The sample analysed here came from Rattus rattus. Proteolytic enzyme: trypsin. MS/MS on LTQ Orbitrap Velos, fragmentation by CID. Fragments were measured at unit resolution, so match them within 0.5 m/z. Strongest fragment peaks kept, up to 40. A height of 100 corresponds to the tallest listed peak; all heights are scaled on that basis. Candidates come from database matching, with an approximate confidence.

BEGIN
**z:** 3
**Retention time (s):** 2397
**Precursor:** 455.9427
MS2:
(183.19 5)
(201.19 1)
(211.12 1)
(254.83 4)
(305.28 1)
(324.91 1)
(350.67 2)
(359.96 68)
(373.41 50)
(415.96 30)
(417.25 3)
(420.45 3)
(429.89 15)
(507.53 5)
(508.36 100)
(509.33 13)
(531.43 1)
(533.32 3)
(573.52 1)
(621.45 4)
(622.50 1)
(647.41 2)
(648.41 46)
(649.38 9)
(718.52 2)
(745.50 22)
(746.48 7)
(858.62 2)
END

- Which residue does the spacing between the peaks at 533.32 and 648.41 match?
  For a gap of 115.09, the match is aspartate (D), with residue mass 115.03.

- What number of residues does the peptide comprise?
  Its length is 7 residues.

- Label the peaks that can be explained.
  254.83 y2^2, 359.96 y4^2, 373.41 b4^2, 417.25 y5^2, 420.45 b1, 429.89 b5^2, 508.36 y2, 509.33 y2 isotope, 533.32 b2, 621.45 y3, 622.50 y3 isotope, 648.41 b3, 649.38 b3 isotope, 718.52 y4, 745.50 b4, 746.48 b4 isotope, 858.62 b5

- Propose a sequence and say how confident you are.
  1. (itraq8)-DLDPIGK(itraq8), probability 0.99

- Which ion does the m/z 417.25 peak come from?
  The peak at m/z 417.25 is assigned to y5^2, which represents the last 5 residues (DPIGK), charge 2+.

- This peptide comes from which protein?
  Programmed cell death 6-interacting protein (Pdcd6ip, Q9QZA2, Rattus norvegicus), residues 333 to 339.

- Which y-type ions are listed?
  y2, y3, y4 and y5.

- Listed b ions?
  b1, b2, b3, b4 and b5.